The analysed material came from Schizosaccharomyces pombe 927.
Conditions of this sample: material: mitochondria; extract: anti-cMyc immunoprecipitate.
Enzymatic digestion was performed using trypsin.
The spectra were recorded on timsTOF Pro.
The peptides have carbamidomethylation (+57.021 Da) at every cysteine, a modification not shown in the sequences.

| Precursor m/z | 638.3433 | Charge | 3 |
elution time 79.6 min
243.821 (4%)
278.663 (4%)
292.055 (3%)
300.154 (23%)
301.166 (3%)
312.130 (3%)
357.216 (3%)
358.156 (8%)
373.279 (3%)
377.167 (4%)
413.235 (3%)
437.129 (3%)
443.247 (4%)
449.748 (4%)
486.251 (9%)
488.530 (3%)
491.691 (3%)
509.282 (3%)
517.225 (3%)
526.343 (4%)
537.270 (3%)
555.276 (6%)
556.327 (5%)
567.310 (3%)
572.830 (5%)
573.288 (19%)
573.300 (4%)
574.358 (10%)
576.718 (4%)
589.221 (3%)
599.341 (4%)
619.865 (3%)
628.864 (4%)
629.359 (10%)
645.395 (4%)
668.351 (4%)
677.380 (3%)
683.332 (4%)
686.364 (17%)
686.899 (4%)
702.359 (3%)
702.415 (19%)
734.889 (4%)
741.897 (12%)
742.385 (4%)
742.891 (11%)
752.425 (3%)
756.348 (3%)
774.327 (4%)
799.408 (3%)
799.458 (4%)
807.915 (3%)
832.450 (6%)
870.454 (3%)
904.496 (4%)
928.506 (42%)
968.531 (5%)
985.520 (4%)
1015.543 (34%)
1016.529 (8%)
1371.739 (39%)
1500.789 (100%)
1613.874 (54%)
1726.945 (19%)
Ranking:
- DALIEDLKSPEGASNLLK [99%]
Modified residues: none
Cleavages seen: 11 of 17
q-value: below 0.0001
Explained peaks:
1500.789,y14
1613.874,y15
928.506,y9
1371.739,y13
1015.543,y10
300.154,b3
702.415,y7
1726.945,y16
686.364,y13++
741.897,y14-H2O++
574.358,y5
628.864,y12++
645.395,y6
742.385,y14-NH3++
449.748,b8++
985.520,b9
619.865,y12-H2O++
413.235,b4
357.216,DLK internal
677.380,y13-H2O++
373.279,y3